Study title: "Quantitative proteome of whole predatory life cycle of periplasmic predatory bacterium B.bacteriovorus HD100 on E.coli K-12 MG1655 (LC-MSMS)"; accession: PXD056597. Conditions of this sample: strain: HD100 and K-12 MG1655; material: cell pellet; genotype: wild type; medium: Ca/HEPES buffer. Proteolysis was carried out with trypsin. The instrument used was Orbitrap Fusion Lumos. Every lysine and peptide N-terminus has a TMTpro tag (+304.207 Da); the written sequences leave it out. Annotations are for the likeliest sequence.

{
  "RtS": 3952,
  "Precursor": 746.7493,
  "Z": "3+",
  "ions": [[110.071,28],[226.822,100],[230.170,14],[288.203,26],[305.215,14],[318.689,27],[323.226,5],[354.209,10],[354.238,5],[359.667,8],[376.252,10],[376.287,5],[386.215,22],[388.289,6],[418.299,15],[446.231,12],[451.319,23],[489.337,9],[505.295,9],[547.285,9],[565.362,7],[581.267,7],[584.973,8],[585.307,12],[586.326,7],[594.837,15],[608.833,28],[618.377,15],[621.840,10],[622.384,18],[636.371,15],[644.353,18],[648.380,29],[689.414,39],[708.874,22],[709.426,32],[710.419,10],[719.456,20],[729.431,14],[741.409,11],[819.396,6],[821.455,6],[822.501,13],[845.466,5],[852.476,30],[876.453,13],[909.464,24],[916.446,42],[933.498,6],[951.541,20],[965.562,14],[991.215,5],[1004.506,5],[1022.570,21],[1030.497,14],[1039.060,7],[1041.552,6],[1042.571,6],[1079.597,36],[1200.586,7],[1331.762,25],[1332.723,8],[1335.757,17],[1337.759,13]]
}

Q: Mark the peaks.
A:
* 451.319 = y(1) +K
* 565.362 = y(2) +N
* 622.384 = y(3) +G
* 822.501 = y(5) +LS
* 951.541 = y(6) +E
* 1022.570 = y(7) +A
* 376.252 = b(1) +A
* 505.295 = b(2) +E
* 618.377 = b(3) +L
* 689.414 = b(4) +A
* 852.476 = b(5) +Y
* 965.562 = b(6) +L
* 1079.597 = b(7) +N
* 608.833 = b(8)^2+ +H
* 644.353 = b(9)^2+ +A
* 708.874 = b(10)^2+ +E
* 110.071 = immonium H
* 305.215 = whole tag

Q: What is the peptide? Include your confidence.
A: AELAYLNHAELSGNK, near certain, 99%

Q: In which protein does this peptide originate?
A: tRNA 2-selenouridine synthase (selU, Q6MK43), residues 322 to 336.

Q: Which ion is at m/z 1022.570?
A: Peak at m/z 1022.570, assigned y(7): the last 7 residues (AELSGNK), charge 1+.